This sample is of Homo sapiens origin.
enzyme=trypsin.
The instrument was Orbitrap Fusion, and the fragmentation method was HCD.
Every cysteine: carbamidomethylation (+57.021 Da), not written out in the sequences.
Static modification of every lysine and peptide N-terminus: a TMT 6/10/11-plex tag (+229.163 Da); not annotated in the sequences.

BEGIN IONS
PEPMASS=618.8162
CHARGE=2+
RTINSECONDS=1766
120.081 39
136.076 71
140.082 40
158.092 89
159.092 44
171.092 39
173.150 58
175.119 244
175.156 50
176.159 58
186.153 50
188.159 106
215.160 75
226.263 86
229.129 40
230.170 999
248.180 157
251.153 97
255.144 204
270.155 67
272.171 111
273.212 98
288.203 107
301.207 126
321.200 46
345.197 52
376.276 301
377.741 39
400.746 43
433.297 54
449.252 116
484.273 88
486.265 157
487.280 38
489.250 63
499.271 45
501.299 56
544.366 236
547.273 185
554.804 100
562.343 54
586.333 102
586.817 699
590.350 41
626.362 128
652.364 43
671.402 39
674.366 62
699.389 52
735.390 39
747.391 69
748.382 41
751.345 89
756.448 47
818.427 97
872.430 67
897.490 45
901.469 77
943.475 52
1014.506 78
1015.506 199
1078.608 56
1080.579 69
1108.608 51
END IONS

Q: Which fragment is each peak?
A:
  230.170 intact tag
  586.817 precursor-CH4SO++
  175.119 y1
  255.144 y2-NH3
  547.273 b3
  626.362 y6-CH4SO
  301.207 b1
  272.171 y2
  273.212 a1
  818.427 b6
  158.092 y1-NH3
  901.469 b7-CH4SO
  747.391 b5
  872.430 y8-CH4SO

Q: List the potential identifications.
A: AMDISAM(+15.99)PR (99%)

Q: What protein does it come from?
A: Centrosomal protein of 170 kDa (CEP170, Q5SW79), residues 164 to 172.